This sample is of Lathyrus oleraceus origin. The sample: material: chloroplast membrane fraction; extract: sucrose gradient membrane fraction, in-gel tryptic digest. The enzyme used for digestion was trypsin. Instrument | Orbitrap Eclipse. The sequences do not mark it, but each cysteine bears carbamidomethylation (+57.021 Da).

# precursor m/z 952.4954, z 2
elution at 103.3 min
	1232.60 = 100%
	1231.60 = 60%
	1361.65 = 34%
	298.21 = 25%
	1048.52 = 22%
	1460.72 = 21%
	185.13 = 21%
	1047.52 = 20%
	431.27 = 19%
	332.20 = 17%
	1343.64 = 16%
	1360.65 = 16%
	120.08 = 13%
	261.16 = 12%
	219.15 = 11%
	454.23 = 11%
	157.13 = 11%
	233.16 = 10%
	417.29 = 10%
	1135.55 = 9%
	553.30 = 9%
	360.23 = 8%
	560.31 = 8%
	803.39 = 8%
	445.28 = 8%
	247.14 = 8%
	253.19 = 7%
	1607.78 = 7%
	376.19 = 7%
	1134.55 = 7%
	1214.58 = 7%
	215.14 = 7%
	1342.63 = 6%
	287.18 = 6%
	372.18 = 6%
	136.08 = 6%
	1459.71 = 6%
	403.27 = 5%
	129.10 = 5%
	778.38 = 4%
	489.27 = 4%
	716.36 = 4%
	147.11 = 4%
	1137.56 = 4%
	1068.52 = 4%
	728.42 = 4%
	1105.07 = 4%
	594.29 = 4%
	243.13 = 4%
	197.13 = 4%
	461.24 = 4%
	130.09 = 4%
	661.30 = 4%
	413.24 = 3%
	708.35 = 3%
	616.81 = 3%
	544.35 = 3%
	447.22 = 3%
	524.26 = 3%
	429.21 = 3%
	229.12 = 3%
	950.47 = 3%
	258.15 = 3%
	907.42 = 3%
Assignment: IALFVEPSPFSYVSGYK (confidence 99%)
Mods: none | Calculated mass: 1902.9768 Da | Precursor error: -0.3 ppm | Share of listed intensity explained: 53% | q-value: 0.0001 | Protein's organism: Pisum sativum | Observed mass: 1902.976 Da | Residues whose order the peaks leave open: I1-A2, S14-Y16
Peak assignments:
y11 1231.60
b3 298.21
y9 13C 1048.52
b2 185.13
y9 1047.52
internal ALFV 431.27
internal ALF 332.20
y12 1360.65
imm. F 120.08
y4 454.23
a2 157.13
a4 417.29
y10 13C 1135.55
y5 553.30
internal LFV 360.23
y7 803.39
b4 445.28
internal FVE 376.19
y10 1134.55
y11-NH3 1214.58
y12-H2O 1342.63
imm. Y 136.08
y13 1459.71
y1-H2O 129.10
internal LFVE 489.27
y6 716.36
y1 147.11
y1-NH3 130.09
b5 544.35
y9 2+ 524.26
internal PSPF 429.21
y8 950.47